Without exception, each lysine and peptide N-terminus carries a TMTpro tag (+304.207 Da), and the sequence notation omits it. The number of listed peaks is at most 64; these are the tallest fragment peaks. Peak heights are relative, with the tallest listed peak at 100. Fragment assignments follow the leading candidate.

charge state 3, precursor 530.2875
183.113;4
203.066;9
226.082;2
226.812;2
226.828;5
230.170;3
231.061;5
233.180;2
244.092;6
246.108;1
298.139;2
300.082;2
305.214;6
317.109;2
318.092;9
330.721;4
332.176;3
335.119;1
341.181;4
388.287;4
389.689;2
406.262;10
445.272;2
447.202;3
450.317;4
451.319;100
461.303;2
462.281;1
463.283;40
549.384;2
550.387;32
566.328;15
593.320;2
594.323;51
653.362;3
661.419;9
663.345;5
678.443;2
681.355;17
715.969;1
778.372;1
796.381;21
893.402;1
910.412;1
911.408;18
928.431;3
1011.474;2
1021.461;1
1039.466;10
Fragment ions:
ion	m/z
y1 +K	451.319
y2 +V	550.387
y3 +Q	678.443
b1 +T	406.262
b2 +G	463.283
b3 +M	594.323
b4 +S	681.355
b5 +D	796.381
b6 +D	911.408
b7 +Q	1039.466
y3-NH3	661.419
b2-H2O	445.272
b4-H2O	663.345
b5-H2O	778.372
b6-H2O	893.402
b7-H2O	1021.461
a3	566.328
a4	653.362
a7	1011.474
SD internal	203.066
DD internal	231.061
DQ internal	244.092
SDD-H2O internal	300.082
SDD internal	318.092
tag ion	305.214
Assignment: TGMSDDQVK (prob. 0.99)
Modifications: only the fixed ones; Calculated monoisotopic mass: 1587.8424 Da; Precursor mass error: -1.1 ppm; Intensity explained: 86%; From protein: Uncharacterized protein (Bd0952, Q6MPA7); Organism: Bdellovibrio bacteriovorus; Residues the ladder does not order: none

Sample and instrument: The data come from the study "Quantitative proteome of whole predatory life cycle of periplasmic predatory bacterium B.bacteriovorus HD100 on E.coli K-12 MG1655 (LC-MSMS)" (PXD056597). The sample under study is from Bdellovibrio bacteriovorus HD100. Sample conditions: strain: HD100 and K-12 MG1655; material: cell pellet; genotype: wild type; medium: Ca/HEPES buffer. Protease for the digest: trypsin. Spectra from Orbitrap Fusion Lumos.